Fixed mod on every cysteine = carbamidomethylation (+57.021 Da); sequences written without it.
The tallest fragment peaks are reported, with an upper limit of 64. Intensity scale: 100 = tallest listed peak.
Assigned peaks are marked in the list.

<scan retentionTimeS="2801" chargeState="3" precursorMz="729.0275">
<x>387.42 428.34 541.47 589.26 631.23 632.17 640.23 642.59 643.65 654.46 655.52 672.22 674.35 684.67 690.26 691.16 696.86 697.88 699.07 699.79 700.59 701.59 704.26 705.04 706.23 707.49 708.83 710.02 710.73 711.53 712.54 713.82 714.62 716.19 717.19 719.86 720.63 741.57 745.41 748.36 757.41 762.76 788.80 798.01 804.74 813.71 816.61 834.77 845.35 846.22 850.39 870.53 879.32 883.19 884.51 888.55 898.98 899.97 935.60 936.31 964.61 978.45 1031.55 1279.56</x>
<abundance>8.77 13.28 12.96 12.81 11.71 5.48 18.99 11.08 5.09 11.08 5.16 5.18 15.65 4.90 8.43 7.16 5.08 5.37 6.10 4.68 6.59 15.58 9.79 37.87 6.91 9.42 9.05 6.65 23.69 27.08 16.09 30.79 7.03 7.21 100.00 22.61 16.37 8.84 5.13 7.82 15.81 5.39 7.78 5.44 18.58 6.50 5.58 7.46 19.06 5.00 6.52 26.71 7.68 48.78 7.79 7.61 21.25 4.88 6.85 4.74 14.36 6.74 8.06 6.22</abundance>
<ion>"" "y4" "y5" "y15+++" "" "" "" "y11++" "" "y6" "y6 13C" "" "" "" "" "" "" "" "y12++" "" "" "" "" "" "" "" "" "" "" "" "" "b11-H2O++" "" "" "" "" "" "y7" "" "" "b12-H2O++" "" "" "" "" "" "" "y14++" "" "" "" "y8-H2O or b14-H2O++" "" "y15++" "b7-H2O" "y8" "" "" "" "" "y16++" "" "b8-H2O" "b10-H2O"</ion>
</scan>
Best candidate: EQYPDRIM[Oxidation]M[Oxidation]TFSIIPSPK
Estimated confidence: 0.99
Mods: oxidation on M8 and oxidation on M9
Chemical formula: C97H153N23O30S2
Calculated monoisotopic mass: 2184.0595 Da
Mass error: +0.5 ppm
Explained intensity: 31%
Bond coverage: 10 of 17
Measured neutral mass: 2184.061 Da
Order taken from the database: E1-Q2, D5-R6, M8-T10, P15-K18

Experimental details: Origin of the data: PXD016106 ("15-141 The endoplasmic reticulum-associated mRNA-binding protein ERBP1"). The sample originates from Trypanosoma brucei. Tandem affinity purification of TAP-ERBP1 (IgG sepharose, TEV cleavage, calmodulin column, EGTA elution) from bloodstream-form T. brucei; co-purifying proteins analysed by LC-MS on an LTQ Orbitrap; label-free quantification. Experimental condition: material: bloodstream-form cells, affinity-purified protein complexes; extract: tandem affinity purification eluate. Cleaved with trypsin. MS/MS on LTQ Orbitrap, fragmentation by CID. Expect fragment mass errors of up to 0.5 m/z.